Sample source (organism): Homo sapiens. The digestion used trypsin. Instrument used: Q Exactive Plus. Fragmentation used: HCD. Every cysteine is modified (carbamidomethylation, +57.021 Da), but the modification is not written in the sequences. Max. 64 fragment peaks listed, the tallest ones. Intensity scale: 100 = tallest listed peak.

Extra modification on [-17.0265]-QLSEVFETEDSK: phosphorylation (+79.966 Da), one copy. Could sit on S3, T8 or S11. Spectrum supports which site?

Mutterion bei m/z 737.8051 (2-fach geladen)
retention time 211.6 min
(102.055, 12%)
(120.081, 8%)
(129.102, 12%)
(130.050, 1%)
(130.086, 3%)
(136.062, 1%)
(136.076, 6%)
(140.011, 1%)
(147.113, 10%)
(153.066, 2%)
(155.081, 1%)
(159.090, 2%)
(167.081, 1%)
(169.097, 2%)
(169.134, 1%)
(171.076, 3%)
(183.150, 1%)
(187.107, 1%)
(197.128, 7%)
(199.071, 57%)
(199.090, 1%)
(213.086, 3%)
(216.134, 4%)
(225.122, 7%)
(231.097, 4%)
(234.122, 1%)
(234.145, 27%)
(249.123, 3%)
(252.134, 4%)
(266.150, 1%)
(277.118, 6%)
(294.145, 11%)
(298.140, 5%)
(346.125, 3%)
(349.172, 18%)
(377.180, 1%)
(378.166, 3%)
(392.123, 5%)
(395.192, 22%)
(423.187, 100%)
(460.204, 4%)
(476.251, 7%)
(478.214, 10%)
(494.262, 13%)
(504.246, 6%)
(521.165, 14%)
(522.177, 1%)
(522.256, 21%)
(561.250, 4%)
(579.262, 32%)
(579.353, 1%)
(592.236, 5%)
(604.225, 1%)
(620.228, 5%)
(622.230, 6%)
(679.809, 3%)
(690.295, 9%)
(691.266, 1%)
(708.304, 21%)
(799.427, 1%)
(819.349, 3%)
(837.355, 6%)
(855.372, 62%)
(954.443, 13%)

Site: S3. Peptide: [-17.0265]-QLS[+79.9663]EVFETEDSK. Compatible with y5 at 579.262, y6 at 708.304 and y7 at 855.372: S3. Not compatible: T8. On the basis of y2 at 234.145, y5 at 579.262 and y7 at 855.372, the site that fits is S3, not S11.

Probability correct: 0.99
Fragment ions: {"imm. E": 102.055, "imm. F": 120.081, "y1-18": 129.102, "y1-17": 130.086, "y1": 147.113, "a2": 197.128, "int(ET-18)": 213.086, "y2-18": 216.134, "b2": 225.122, "int(ET)": 231.097, "y2": 234.145, "int(FE-28)": 249.123, "int(FE)": 277.118, "b3-98": 294.145, "int(TED)": 346.125, "y3": 349.172, "int(FET)": 378.166, "b3": 392.123, "b4-98": 423.187, "y4-18": 460.204, "y4": 478.214, "b4": 521.165, "b5-98": 522.256, "y5-18": 561.250, "y5": 579.262, "a5": 592.236, "b5": 620.228, "y6-18": 690.295, "y6": 708.304, "y7-18": 837.355, "y7": 855.372, "y8": 954.443}